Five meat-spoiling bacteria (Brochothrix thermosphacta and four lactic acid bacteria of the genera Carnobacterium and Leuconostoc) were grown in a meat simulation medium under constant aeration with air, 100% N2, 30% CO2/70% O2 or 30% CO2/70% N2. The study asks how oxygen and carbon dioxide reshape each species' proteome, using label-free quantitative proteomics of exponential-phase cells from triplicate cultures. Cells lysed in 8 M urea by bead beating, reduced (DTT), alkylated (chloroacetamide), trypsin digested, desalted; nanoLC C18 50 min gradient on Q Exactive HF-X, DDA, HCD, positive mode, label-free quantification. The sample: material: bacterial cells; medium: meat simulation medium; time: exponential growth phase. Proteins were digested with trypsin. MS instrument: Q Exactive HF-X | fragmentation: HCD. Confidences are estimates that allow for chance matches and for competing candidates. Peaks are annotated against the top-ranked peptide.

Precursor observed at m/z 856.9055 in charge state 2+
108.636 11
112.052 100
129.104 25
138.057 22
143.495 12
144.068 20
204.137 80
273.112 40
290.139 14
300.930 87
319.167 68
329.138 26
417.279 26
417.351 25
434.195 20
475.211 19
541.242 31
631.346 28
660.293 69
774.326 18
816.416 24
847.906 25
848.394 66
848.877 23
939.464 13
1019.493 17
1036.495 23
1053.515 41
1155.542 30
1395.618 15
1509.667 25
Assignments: 204.14 is y2, 660.29 is y6, 319.17 is y3, 848.39 is p-NH3 2+, 1053.52 is b10, 541.24 is b5-NH3, 1155.54 is y11, 847.91 is p-H2O 2+, 1509.67 is b14, 129.10 is y1-H2O, 1036.50 is b10-NH3, 434.20 is y4, 774.33 is y7, 939.46 is b9
Peptide call: KSNNNPNGLNPEDN[+0.9840]GK
Posterior probability: 90%
Modifications: deamidation on N14
Molecular formula: C68H109N23O29
Mass error: +11.8 ppm
Explained intensity: 51%
Backbone bonds with an ion: 6 of 15
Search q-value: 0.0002
Order not fixed by the main ion series: K1-N5, P6-L9, P11-E12, G15-K16